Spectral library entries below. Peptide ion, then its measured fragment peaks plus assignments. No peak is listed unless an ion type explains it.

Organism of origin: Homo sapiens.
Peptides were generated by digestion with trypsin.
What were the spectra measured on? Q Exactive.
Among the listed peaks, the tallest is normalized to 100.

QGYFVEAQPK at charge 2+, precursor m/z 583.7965
120.081 = 63.6 imm(F)
136.076 = 100.0 imm(Y)
147.113 = 23.5 y1
244.166 = 84.2 y2
349.149 = 31.9 b3
443.264 = 27.7 y4
572.307 = 52.4 y5
671.372 = 25.2 y6
818.448 = 37.5 y7
Posterior probability: 99%